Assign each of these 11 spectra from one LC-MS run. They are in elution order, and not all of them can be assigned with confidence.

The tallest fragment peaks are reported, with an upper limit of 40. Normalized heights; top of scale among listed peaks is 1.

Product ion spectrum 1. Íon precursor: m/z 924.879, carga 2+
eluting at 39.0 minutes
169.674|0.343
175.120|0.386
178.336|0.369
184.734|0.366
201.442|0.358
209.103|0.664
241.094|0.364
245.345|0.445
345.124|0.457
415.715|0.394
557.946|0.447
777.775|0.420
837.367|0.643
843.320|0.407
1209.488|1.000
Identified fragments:
y1: 175.120
y8: 837.367
y12: 1209.488
b3: 345.124
What it could be:
* (ac)-MNGSAHADADENASSSSR [60%]
* none of these [40%]

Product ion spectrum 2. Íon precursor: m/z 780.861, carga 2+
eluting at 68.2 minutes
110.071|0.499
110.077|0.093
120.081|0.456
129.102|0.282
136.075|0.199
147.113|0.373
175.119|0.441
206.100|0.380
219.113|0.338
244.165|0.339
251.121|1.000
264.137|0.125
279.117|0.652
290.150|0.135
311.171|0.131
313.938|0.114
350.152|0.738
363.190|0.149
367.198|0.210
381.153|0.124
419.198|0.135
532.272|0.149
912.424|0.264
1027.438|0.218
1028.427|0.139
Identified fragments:
y1: 147.113
y2: 244.165
y6: 532.272
y10: 912.424
y11: 1027.438
b2: 279.117
b3: 350.152
y1-H2O: 129.102
y9-H2O++: 419.198
a2: 251.121
int FA: 219.113
int FAA: 290.150
int GGHE: 381.153
imm(H): 110.071
imm(F): 120.081
What it could be:
* MFAALDGGHEGGSSPK [90%]
Matched intensity: 74%
Cleavages seen: 7 of 15

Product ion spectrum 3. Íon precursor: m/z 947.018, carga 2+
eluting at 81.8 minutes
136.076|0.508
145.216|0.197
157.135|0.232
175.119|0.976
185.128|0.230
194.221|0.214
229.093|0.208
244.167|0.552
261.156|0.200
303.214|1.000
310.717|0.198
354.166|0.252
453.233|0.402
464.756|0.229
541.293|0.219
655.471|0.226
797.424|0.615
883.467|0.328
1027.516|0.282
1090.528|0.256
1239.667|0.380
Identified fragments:
y1: 175.119
y2: 303.214
y7: 797.424
y9: 1027.516
y11: 1239.667
b2: 185.128
a2: 157.135
int NN: 229.093
What it could be:
* AIAANNVVLETPPNADKR [90%]
Matched intensity: 51%
Cleavages seen: 6 of 17

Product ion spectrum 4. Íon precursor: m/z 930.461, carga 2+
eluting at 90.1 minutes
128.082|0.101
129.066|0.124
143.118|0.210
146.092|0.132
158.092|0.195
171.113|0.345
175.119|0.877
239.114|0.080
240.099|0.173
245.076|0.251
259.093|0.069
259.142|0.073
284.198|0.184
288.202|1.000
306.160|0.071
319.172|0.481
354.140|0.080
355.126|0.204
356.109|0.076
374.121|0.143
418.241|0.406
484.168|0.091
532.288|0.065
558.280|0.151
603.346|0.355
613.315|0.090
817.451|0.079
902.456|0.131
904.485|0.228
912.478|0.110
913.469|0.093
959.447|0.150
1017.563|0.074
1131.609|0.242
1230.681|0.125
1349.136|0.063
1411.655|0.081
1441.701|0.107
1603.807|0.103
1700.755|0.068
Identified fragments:
y1: 175.119
y4: 532.288
y7: 817.451
y8: 904.485
y9: 1017.563
y10: 1131.609
y11: 1230.681
y14: 1603.807
y1-NH3: 158.092
b2-H2O: 239.114
b2-NH3: 240.099
b3-H2O: 354.140
b3-NH3: 355.126
b4-NH3: 484.168
int DEE-H2O: 356.109
int DEE: 374.121
What it could be:
* QQDEEVNLSTAIQTQR [99%]
Matched intensity: 37%
Cleavages seen: 8 of 15

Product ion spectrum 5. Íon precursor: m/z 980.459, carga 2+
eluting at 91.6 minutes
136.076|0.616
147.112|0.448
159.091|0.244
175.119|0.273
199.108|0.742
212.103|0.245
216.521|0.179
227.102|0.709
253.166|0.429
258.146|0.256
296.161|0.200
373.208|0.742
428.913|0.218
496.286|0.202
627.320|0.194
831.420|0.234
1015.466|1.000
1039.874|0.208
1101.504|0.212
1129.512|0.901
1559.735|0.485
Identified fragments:
y1: 147.112
y3: 373.208
y7: 831.420
b4: 496.286
b5: 627.320
b8: 1015.466
b9: 1129.512
y2-H2O: 258.146
b2-NH3: 253.166
a9: 1101.504
int PT: 199.108
int NP: 212.103
int PE: 227.102
int PPT: 296.161
imm(Y): 136.076
imm(W): 159.091
What it could be:
* IRPEMWSDNPPTYPEK [90%]
Matched intensity: 84%
Cleavages seen: 6 of 15

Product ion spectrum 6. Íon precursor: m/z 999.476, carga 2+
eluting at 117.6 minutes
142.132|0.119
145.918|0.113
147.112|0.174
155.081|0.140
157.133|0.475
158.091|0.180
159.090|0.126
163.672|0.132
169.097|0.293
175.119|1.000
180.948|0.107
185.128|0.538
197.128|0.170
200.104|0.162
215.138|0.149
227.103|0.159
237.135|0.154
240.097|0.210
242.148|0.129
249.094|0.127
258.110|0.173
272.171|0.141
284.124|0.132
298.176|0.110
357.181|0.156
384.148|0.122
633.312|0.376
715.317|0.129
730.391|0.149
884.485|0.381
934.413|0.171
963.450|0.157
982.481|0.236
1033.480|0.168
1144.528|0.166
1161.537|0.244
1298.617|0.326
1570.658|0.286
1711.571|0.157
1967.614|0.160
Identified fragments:
y1: 175.119
y5: 633.312
y7: 934.413
y8: 1033.480
y9: 1161.537
y10: 1298.617
b2: 215.138
y1-NH3: 158.091
y3-NH3: 357.181
y9-NH3: 1144.528
b2-H2O: 197.128
imm(W): 159.090
What it could be:
* LTEQEVHQVWDC(cam)VAQR [90%]
Matched intensity: 38%
Cleavages seen: 7 of 15

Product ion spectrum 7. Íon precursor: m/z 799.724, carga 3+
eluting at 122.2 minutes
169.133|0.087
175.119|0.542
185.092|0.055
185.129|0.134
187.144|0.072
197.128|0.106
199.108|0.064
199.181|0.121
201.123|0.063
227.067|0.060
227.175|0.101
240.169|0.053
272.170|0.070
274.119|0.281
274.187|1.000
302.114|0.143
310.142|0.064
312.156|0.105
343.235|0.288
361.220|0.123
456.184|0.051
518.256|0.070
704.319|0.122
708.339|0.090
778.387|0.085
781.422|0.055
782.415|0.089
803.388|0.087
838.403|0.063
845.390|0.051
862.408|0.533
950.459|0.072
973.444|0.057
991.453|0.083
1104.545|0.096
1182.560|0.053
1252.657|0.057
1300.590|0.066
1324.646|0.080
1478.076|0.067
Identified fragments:
y1: 175.119
y2: 274.187
y4: 518.256
y6: 704.319
y7: 803.388
y8: 950.459
b2: 302.114
a2: 274.119
What it could be:
* DWLHERPPETSVFVADEDVR [90%]
Matched intensity: 42%
Cleavages seen: 7 of 19

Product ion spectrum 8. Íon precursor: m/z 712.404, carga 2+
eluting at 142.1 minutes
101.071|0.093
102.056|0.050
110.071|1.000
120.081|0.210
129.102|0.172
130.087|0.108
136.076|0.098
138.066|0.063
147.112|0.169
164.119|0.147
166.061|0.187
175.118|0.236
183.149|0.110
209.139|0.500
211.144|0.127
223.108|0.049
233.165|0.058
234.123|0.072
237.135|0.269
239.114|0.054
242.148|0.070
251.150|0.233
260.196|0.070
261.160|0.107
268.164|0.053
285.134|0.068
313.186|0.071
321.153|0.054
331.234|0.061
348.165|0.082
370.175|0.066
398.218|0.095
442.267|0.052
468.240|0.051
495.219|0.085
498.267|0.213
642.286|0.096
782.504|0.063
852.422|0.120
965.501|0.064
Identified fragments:
y1: 147.112
y2: 260.196
y3: 331.234
y7: 782.504
b2: 237.135
b4: 495.219
b5: 642.286
b6++: 370.175
b7: 852.422
b8: 965.501
y1-H2O: 129.102
y1-NH3: 130.087
y4-NH3: 442.267
b3-H2O: 348.165
a2: 209.139
int PL-CO: 183.149
int PL: 211.144
int LQ: 242.148
int LQA: 313.186
imm(Q): 101.071
imm(E): 102.056
imm(H): 110.071
imm(F): 120.081
What it could be:
* HVEEFPLLQALK [99%]
Matched intensity: 67%
Cleavages seen: 9 of 11

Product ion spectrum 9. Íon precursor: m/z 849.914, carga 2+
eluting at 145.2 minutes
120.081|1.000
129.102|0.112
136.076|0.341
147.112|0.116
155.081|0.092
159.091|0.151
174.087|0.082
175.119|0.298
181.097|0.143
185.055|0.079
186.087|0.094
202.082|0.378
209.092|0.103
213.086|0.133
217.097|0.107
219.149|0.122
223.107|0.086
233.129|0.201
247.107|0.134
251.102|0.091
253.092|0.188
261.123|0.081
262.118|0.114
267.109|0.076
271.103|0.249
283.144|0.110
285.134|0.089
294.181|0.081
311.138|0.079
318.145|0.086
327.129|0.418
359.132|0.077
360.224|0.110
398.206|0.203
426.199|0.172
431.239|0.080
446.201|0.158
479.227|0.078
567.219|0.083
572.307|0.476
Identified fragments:
y1: 147.112
y2: 294.181
y3: 431.239
b2: 209.092
y1-H2O: 129.102
b5-NH3: 567.219
a2: 181.097
imm(F): 120.081
What it could be:
* (pyro)-QPFNNIDVLDEHFK [90%]
Matched intensity: 25%
Cleavages seen: 4 of 13

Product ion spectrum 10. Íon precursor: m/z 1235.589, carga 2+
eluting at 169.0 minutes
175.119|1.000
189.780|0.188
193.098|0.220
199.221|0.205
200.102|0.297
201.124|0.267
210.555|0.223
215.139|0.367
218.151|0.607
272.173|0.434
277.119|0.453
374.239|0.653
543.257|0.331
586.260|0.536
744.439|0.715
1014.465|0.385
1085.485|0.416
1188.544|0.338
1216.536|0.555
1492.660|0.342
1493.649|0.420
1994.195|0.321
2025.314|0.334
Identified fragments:
y2: 218.151
y4: 374.239
b6: 586.260
b9: 1014.465
b10: 1085.485
b11: 1216.536
b13: 1492.660
y2-NH3: 201.124
a11: 1188.544
What it could be:
* RGEAGDEWLAMFEYEQALGVAK [90%]
Matched intensity: 43%
Cleavages seen: 7 of 21

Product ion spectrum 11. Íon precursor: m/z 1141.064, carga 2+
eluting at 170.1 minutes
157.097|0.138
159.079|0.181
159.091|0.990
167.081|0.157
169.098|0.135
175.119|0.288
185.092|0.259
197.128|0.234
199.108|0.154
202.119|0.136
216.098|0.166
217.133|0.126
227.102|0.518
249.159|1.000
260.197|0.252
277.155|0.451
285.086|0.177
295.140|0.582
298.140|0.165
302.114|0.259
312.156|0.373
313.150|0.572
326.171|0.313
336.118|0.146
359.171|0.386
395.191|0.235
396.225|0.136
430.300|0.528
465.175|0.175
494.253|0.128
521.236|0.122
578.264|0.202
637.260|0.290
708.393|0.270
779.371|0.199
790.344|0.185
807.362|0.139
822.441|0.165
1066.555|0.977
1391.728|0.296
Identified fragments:
y2: 260.197
y4: 430.300
y6: 708.393
y7: 822.441
y9: 1066.555
y12: 1391.728
b2: 277.155
b4: 578.264
a2: 249.159
int PS-CO: 157.097
int PS-H2O: 167.081
int PS: 185.092
int VP: 197.128
int PE-CO: 199.108
int SQ: 216.098
int PE: 227.102
int PSQ-H2O: 295.140
int WD: 302.114
int PSQ: 313.150
int PEV: 326.171
int YDG: 336.118
int PFN: 359.171
int YWD: 465.175
int PFNYD: 637.260
imm(W): 159.091
What it could be:
* LYWDPSQPEVPFNYDGLLK [90%]
Matched intensity: 78%
Cleavages seen: 8 of 18

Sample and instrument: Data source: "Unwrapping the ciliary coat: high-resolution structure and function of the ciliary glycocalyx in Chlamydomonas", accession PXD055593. The sample analysed here came from Chlamydomonas reinhardtii. The study characterises the ciliary glycocalyx of Chlamydomonas reinhardtii, whose main component is the mucin-like glycoprotein FMG1B, using cryo-EM, cryo-ET and proteomics, and compares wild type with fmg1b and fmg1a-fmg1b mutants. The runs deposited here are in-source CID LC-MS/MS analyses of isolated cilia from the wild-type strain, used to identify N-glycosites of FMG1B. Sample details: strain: M32; genotype: wild type; material: isolated cilia. Proteins were cut into peptides with trypsin. Instrument and fragmentation method: Q Exactive HF, HCD.